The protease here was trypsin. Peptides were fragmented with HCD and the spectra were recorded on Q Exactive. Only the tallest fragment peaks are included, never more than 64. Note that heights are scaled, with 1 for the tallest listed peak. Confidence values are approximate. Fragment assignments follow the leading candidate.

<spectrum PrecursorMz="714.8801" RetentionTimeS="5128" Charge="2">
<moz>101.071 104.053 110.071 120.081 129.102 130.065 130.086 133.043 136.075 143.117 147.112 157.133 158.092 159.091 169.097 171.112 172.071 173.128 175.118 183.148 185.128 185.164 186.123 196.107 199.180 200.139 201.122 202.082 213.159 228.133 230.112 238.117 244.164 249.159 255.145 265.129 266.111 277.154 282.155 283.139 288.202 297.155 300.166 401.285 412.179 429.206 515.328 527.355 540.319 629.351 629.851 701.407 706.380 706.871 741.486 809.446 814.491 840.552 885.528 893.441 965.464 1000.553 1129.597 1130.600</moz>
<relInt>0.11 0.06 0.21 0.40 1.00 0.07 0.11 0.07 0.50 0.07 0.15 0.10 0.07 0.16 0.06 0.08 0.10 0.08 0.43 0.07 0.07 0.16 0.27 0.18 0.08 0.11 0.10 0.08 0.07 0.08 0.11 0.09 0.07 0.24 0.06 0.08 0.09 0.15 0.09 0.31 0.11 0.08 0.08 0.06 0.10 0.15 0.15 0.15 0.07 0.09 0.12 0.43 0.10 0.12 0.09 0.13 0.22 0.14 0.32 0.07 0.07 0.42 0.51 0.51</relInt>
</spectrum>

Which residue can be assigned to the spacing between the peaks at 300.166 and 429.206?
The gap equals 129.040 and corresponds to glutamate (E), which has a residue mass of 129.043.

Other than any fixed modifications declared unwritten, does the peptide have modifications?
None.

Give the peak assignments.
ion	m/z
y1+ +R	175.118
y2+ +L	288.202
y3+ +L	401.285
y4+ +N	515.328
y5+ +W	701.407
y6+ +I	814.491
y7+ +A	885.528
y8+ +D	1000.553
y9+ +E	1129.597
y10++ +K	629.351
b2+ +NG	172.071
b3+ +K	300.166
b4+ +E	429.206
y1-NH3+	158.092
b3-H2O+	282.155
b3-NH3+	283.139
b4-NH3+	412.179
immonium W	159.091
y10++ M+1	629.851
y9+ M+1	1130.600

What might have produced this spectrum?
  NGKEDAIWNLLR (confident, 99%)